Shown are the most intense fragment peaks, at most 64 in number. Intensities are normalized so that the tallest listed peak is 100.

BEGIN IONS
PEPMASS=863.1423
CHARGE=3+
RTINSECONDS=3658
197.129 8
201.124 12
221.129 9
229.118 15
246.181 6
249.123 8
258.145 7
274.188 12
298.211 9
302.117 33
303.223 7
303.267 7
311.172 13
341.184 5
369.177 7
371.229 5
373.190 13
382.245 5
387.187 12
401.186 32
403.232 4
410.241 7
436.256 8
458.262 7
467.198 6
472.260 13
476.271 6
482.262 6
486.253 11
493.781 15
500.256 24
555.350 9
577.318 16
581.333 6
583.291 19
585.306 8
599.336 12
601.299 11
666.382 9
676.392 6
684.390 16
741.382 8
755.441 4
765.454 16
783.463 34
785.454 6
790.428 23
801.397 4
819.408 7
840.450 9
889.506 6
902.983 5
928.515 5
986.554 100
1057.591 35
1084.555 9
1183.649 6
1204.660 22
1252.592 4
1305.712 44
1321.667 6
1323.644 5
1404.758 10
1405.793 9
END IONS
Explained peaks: 246.18 y2, 476.27 y4, 577.32 y5, 676.39 y6, 790.43 y7, 889.51 y8, 986.55 y9, 493.78 y9(2+), 1057.59 y10, 1204.66 y11, 1305.71 y12, 1404.76 y13, 902.98 y17(2+), 229.12 b2, 387.19 b4, 486.25 b5, 599.34 b6, 783.46 b7, 1084.56 b10, 1183.65 b11, 458.26 y4-H2O, 436.26 y8-H2O(2+), 369.18 b4-H2O, 581.33 b6-H2O, 765.45 b7-H2O, 201.12 a2, 197.13 int. PV, 221.13 int. TF-CO, 249.12 int. TF, 258.15 int. TGV, 298.21 int. LK(+56.03), 302.12 int. PGM(+15.99), 311.17 int. PVN, 371.23 int. TGVL, 401.19 int. PGM(+15.99)V, 410.24 int. PVNV, 500.26 int. PGM(+15.99)VV, 601.30 int. PGM(+15.99)VVT
Ranking:
- VETGVLK(+56.03)PGM(+15.99)VVTFAPVNVTTEVK [good]
Mods: propionylation on K7 and oxidation on M10; Error: +2.8 ppm; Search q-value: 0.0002; Observed mass: 2586.405 Da; Residues the ladder does not order: V1-E2, T3-G4, P8-M10, T21-E22, V23-K24

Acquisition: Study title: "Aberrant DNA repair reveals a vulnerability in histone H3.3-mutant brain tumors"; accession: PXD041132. Origin (species): Homo sapiens. Recorded for this sample: run type: blank. The digestion used trypsin. The spectra come from Q Exactive HF, and fragmentation was by HCD.